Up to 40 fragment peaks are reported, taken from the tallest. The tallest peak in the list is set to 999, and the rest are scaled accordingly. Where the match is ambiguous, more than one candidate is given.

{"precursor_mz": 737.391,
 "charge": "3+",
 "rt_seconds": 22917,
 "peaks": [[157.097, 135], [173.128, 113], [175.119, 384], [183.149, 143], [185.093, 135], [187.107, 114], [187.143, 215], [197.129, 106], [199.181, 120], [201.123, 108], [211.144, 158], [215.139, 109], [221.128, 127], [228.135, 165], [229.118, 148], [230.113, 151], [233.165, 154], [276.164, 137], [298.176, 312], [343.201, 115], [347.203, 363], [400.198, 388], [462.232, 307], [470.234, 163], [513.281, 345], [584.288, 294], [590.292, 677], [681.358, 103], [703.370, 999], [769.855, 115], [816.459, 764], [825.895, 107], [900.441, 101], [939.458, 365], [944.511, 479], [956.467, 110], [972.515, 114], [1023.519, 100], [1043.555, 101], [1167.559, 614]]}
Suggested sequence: YVHLPAEEIDVQLLQDATR [90%]
Modified residues: none
Theoretical neutral mass: 2209.1379 Da
Explained intensity: 73%
Protein: U6 snRNA-associated Sm-like protein LSm2 (TRIADDRAFT_53171, B3RNH8)
Order not fixed by the main ion series: Y1-H3, P5-A6, I9-D10
Annotation: 175.119 [y1 +R], 276.164 [y2 +T], 347.203 [y3 +A], 462.232 [y4 +D], 590.292 [y5 +Q], 703.370 [y6 +L], 816.459 [y7 +L], 944.511 [y8 +Q], 400.198 [b3 +YVH], 513.281 [b4 +L], 681.358 [b6 +PA], 939.458 [b8 +EE], 470.234 [b8^2], 1167.559 [b10 +ID], 584.288 [b10^2], 183.149 [int. LP-CO], 201.123 [int. ID-CO], 211.144 [int. LP], 228.135 [int. VQ], 229.118 [int. ID]

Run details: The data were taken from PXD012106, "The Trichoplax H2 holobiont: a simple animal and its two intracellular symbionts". The sample analysed here came from Trichoplax sp. H2. Sample conditions: material: whole animals. The digesting enzyme was trypsin. Data were collected with HCD fragmentation on Q Exactive.